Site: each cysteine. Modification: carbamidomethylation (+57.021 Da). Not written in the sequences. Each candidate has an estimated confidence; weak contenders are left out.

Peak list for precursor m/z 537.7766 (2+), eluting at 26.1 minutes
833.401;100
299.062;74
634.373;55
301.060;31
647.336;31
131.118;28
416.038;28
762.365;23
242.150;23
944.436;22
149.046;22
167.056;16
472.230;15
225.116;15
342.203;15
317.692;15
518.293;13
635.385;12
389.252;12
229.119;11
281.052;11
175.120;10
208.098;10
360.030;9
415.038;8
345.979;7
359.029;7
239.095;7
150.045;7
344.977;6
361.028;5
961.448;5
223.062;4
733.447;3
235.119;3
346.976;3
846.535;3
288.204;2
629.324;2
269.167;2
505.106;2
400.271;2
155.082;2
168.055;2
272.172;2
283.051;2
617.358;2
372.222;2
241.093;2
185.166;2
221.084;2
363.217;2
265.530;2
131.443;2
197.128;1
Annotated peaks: 175.12 = y1 +R | 288.20 = y2 +L | 389.25 = y3 +T | 518.29 = y4 +E | 647.34 = y5 +E | 762.37 = y6 +D | 833.40 = y7 +A | 961.45 = y8 +Q | 242.15 = b2 +LQ | 372.22 = y3-NH3 | 629.32 = y5-H2O | 944.44 = y8-NH3 | 472.23 = y8-H2O++
Shortlist:
* LQADEETLR | very high, 99%
Modified residues: none | Chemical formula: C44H75N13O18 | Theoretical neutral mass: 1073.5353 Da | Precursor mass error: +3.1 ppm | Explained intensity: 37% | Backbone bonds with an ion: 8 of 8 | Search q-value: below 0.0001 | From protein: Outer membrane protein assembly factor BamA (bamA, Q57CY5) | Position in protein: 231-239 | Neutral mass: 1073.539 Da | Order not fixed by the main ion series: none

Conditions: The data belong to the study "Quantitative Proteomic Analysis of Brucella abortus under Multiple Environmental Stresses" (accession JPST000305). The sample is from Brucella abortus. Brucella abortus was exposed for 3 h to seven single stresses (serum, nutrient starvation, acid/heat/salt/osmotic, peroxide/nitric oxide, oxygen deficiency, iron limitation, polymyxin B) and a combined multi-stress, then compared with a control grown in tryptic soy broth. Label-free proteomics quantified the proteome changes, with two biological and two technical replicates per condition. Cells were washed, sonicated in lysis buffer, then proteins were reduced, alkylated and trypsin-digested in solution. Nano-LC C18, 195 min gradient, Q Exactive HF, data-dependent top-15 HCD, label-free quantification with Proteome Discoverer/SEQUEST. Sample details: strain: 104-M; material: cells. Proteins were digested with trypsin.